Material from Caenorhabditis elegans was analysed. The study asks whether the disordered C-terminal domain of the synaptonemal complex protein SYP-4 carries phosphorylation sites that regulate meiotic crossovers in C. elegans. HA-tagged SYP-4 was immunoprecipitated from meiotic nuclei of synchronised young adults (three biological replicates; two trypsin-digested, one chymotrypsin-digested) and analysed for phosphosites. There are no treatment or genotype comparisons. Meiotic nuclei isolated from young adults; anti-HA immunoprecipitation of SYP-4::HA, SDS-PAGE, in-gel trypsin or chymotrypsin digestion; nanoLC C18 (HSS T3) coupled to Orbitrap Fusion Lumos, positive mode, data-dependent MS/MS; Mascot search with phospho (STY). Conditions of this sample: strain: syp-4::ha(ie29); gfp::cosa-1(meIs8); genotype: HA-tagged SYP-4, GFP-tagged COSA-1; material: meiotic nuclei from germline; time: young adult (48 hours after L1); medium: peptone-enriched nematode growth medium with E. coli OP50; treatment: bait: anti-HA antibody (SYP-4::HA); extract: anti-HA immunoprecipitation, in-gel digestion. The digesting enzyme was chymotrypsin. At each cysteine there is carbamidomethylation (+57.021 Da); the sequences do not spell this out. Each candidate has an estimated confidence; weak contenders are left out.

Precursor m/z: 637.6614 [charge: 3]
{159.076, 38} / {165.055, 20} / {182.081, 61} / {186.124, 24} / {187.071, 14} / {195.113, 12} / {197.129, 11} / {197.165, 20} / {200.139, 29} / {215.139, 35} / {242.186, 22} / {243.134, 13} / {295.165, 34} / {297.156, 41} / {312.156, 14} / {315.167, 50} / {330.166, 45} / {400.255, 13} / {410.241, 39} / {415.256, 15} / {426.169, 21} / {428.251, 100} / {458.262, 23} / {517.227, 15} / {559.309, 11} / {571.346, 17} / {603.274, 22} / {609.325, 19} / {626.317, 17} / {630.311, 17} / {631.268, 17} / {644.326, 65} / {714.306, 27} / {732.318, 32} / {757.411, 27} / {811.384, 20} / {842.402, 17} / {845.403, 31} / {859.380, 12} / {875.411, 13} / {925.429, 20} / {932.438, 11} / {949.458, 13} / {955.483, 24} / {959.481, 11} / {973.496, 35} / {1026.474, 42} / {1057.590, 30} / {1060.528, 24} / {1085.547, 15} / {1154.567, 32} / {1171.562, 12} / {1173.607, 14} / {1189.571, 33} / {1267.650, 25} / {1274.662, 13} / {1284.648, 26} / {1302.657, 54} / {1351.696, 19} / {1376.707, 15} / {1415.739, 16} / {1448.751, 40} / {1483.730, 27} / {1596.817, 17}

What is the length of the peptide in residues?
Length: 17 residues.

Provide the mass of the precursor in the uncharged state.
Result 1909.962 Da; calc: (m/z − 1.00728) × 3.

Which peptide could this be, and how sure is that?
DAKITDIKTNSDGKELY
Confidence: 99%

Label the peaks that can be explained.
428.251 b4 | 644.326 b6 | 182.081 y1 | 1302.657 b12 | 315.167 b3 | 330.166 int ITD | 1026.474 y9 | 297.156 b3-H2O | 410.241 b4-H2O | 159.076 a2 | 215.139 int IT | 295.165 y2 | 1154.567 y10 | 200.139 int AK | 757.411 b7 | 1483.730 y13 | 1284.648 b12-H2O | 1267.650 y11 | 186.124 int GK | 458.262 int KITD | 242.186 int KI | 811.384 y7 | 925.429 y8 | 609.325 y5 | 1596.817 y14 | 626.317 b6-H2O | 187.071 b2 | 312.156 int ITD-H2O | 243.134 int EL | 1274.662 a12 | 400.255 a4 | 197.129 int IT-H2O

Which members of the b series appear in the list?
b2, b3, b4, b6, b7 and b12.

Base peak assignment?
The peak at m/z 428.251 is b4: the first 4 residues (DAKI), charge 1+.

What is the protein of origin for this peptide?
Mortality factor related protein 1 (mrg-1, A7DTF0), residues 23 to 39.